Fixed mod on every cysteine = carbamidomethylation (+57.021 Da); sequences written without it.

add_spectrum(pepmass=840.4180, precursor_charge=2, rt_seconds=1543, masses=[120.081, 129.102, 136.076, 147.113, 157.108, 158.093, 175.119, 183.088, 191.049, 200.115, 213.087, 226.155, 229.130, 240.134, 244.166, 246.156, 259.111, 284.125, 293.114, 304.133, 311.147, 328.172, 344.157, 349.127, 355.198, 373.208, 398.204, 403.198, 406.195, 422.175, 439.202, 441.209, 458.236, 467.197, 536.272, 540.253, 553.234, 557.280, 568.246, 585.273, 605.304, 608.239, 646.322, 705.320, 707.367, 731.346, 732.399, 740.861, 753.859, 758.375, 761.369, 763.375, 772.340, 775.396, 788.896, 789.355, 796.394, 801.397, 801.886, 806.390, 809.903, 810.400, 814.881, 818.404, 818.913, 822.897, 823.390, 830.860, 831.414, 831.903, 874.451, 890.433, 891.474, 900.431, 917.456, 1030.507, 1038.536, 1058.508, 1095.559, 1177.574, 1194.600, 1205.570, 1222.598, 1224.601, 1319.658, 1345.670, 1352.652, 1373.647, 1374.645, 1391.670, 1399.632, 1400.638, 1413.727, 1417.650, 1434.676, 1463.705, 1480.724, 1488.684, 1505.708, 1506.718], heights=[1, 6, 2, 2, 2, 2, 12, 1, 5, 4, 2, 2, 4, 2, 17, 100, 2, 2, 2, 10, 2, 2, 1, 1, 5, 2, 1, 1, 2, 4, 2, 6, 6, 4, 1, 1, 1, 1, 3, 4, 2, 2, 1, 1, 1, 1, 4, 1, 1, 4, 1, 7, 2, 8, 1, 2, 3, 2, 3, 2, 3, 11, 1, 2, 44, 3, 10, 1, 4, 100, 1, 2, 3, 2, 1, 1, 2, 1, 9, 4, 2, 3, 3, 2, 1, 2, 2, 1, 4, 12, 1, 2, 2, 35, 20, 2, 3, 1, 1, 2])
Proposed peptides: {"(carb)-RQQEGFKGTFPDAR": "almost certain"}
Chemical formula: C72H110N24O23
Cleavages seen: 12 of 13
From protein: Non-POU domain-containing octamer-binding protein (NONO, Q15233)
Taxon: Homo sapiens
Fragment annotation: imm(F) 120.081 | y1-H2O 157.108 | y1-NH3 158.093 | y1 175.119 | b1 200.115 | internal PD 213.087 | y2-NH3 229.130 | y2 246.156 | internal PDA 284.125 | b2-NH3 311.147 | b2 328.172 | y3-NH3 344.157 | internal GTFP 403.198 | b3-NH3 439.202 | y4-NH3 441.209 | y4 458.236 | a4 557.280 | b4-NH3 568.246 | b4 585.273 | y5 605.304 | y13²⁺ 740.861 | a6 761.369 | y7 763.375 | b6-NH3 772.340 | b6 789.355 | precursor-H2O²⁺ 831.414 | precursor-NH3²⁺ 831.903 | y8-NH3 874.451 | y8 891.474 | b7-NH3 900.431 | b7 917.456 | y9 1038.536 | b9-NH3 1058.508 | y10 1095.559 | a10 1194.600 | b10-NH3 1205.570 | b10 1222.598 | y11 1224.601 | b11 1319.658 | y12 1352.652 | b12-NH3 1417.650 | b12 1434.676 | y13-NH3 1463.705 | y13 1480.724 | b13-NH3 1488.684 | b13 1505.708 | b13 M+1 1506.718

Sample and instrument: The material is from Homo sapiens. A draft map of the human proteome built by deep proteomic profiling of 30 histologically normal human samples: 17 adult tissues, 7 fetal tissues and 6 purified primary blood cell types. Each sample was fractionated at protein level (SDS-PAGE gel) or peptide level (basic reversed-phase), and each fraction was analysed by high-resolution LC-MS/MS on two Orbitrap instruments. Conditions of this sample: clinical group: histologically normal; time: adult; material: natural killer cells; extract: basic reversed-phase peptide fractionation; method: basic reversed-phase fractionation, LTQ Orbitrap Elite; fraction: 24. enzyme=trypsin. Ions fragmented via HCD.